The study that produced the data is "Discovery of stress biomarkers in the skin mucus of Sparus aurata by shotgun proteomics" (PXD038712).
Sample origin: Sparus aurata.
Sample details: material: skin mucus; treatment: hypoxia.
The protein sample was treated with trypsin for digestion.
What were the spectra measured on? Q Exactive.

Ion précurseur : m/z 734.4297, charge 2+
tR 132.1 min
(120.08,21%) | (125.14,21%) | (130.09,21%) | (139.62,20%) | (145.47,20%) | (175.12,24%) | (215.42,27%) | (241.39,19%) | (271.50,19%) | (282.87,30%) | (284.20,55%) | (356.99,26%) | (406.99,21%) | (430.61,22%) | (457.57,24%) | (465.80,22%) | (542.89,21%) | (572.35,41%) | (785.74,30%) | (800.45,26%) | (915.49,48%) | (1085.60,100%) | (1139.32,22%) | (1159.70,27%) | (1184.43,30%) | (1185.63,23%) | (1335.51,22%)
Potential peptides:
1. LGLVGIDLDLQGVR	fairly high
Mods: none; Molecular formula: C65H114N18O20; Calculated monoisotopic mass: 1466.8457 Da; Backbone bonds with an ion: 6 of 13; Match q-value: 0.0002; From protein: ATP-citrate synthase (ACLY, A0A671Y249); Neutral mass: 1466.845 Da; Order not fixed by the main ion series: L1-L3, G5-I6, L8-D9, L10-V13
Peaks accounted for: 175.12 -> y(1), 284.20 -> b(3), 572.35 -> y(5), 800.45 -> y(7), 915.49 -> y(8), 1085.60 -> y(10)